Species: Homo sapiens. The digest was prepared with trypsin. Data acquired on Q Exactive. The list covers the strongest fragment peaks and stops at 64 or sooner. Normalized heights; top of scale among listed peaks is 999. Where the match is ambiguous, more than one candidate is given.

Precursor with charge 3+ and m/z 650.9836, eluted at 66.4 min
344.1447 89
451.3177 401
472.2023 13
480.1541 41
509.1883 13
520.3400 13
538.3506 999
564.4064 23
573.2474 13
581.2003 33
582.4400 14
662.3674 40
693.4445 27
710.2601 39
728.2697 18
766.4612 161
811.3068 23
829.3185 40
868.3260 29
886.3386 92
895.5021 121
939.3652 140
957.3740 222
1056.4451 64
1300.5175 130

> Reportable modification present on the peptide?
Yes. Modification entry: carbamidomethylation on C2 and a TMTpro tag on K15.

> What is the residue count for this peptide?
15 residues in total.

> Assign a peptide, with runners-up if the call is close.
TC(cam)GFDFTGAVEDISK(tmtpro) 99%

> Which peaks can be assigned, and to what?
internal-VED (344.14); y1 (451.32); internal-C(cam)GFD (480.15); y2-H2O (520.34); y2 (538.35); b5 (581.20); b6-H2O (710.26); b6 (728.27); y4 (766.46); b7-H2O (811.31); b7 (829.32); b8-H2O (868.33); b8 (886.34); y5 (895.50); b9-H2O (939.37); b9 (957.37); b10 (1056.45); b12 (1300.52)